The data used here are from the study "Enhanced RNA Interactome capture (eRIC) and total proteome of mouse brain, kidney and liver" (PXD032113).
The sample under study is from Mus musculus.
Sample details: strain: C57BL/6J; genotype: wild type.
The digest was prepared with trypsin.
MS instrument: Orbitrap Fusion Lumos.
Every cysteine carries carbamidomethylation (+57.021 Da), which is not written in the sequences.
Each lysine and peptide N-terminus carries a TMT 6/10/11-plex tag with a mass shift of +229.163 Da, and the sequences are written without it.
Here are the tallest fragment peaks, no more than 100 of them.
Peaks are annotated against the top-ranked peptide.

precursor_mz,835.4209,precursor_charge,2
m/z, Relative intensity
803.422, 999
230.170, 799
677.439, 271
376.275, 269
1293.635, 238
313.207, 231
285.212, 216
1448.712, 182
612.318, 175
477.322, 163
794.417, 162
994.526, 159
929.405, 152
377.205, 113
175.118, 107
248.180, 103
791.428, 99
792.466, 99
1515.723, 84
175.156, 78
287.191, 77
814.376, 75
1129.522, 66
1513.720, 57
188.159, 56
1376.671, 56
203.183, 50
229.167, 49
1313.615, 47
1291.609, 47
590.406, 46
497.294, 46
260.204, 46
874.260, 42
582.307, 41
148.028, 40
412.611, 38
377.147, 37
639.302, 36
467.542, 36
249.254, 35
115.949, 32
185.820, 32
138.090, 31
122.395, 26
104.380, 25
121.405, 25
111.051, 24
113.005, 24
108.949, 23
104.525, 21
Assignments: tag ion at 230.170, y1 at 376.275, b1 at 377.205, y2 at 477.322, b3-CH4SO at 497.294, y3 at 590.406, b4-CH4SO at 612.318, y4 at 677.439, y5 at 792.466, p-CH4SO(2+) at 803.422, b6-CH4SO at 814.376, b7-CH4SO at 929.405, y7 at 994.526, b9-CH4SO at 1129.522, y10 at 1293.635
Shortlist:
1. M[Oxidation]PSDSDDSLTK | 0.99
Elemental formula: C63[13C]8H118N14[15N]2O27S; Precursor error: -0.6 ppm; Explained intensity: 61%; Order taken from the database: P2-D4, S5-D6